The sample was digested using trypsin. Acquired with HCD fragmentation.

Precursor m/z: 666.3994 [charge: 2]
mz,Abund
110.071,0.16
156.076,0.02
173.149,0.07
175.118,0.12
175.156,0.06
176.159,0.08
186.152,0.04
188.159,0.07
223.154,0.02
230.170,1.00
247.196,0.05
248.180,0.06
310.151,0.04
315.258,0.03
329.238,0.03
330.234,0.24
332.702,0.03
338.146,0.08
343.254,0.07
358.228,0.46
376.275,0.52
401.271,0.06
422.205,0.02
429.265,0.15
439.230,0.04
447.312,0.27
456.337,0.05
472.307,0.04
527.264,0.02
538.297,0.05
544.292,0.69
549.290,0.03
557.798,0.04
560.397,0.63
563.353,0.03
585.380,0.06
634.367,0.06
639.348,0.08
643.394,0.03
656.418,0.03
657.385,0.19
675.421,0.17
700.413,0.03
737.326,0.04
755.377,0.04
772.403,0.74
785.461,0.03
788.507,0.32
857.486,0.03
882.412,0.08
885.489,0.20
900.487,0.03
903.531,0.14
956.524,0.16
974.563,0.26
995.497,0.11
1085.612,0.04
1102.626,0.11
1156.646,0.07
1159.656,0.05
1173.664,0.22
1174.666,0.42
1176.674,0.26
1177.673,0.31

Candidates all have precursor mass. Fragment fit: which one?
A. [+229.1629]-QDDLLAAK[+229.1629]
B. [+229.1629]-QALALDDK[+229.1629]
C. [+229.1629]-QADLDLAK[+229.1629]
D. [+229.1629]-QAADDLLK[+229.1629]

C fits best.

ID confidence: 0.99
Fragment matches:
m/z 230.17: intact tag
m/z 330.23: a1
m/z 358.23: b1
m/z 376.28: y1
m/z 401.27: a2
m/z 429.27: b2
m/z 447.31: y2
m/z 527.26: b3-NH3
m/z 544.29: b3
m/z 560.40: y3
m/z 675.42: y4
m/z 755.38: b5-NH3
m/z 772.40: b5
m/z 788.51: y5
m/z 885.49: b6
m/z 903.53: y6
m/z 956.52: b7
m/z 974.56: y7